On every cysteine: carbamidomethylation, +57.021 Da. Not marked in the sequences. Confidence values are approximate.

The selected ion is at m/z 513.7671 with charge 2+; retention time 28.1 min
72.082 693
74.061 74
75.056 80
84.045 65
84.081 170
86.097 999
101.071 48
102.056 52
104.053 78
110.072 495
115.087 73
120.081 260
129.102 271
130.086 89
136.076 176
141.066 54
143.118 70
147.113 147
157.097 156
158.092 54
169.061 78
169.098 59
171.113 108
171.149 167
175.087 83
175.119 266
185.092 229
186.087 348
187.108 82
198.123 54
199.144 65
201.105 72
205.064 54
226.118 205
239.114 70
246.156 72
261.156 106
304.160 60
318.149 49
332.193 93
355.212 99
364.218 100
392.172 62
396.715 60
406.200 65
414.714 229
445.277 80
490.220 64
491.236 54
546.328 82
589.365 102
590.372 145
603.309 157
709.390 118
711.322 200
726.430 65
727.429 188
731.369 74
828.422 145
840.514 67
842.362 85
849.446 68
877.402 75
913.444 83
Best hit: LGM[Oxidation]YTLANK
Posterior probability: 0.90
Close rivals: LGM[Oxidation]YTALNK, probability 0.05
Elemental formula: C45H75N11O14S; Monoisotopic mass: 1025.5216 Da; Error: -1.9 ppm; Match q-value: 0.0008; Protein's organism: Myxococcus xanthus; Observed mass: 1025.520 Da; Stretches of unproven order: none
Identified fragments, assuming the first: imm T (74.061); imm K-NH3 (84.081); imm L/I (86.097); imm M (104.053); y1-H2O (129.102); y1-NH3 (130.086); imm Y (136.076); a2 (143.118); y1 (147.113); b2 (171.113); y2 (261.156); b3 (318.149); y3 (332.193); y4 (445.277); y5 (546.328); y6 (709.390); y8-CH4SO (849.446); y8 (913.444)

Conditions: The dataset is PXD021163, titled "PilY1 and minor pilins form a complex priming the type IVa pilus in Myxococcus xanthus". Species: Myxococcus xanthus DK 1622. The study asks how PilY1 and four minor pilins contribute to type IVa pilus extension in Myxococcus xanthus. Label-free proteomics was used on whole-cell extracts of cells grown on CTT agar and on pull-downs of tagged PilY1.3 or PilW3 against tagged GFP controls, to find interaction partners within the pilus machine. Peptides were generated by digestion with trypsin. Tandem mass spectra were obtained on Q Exactive.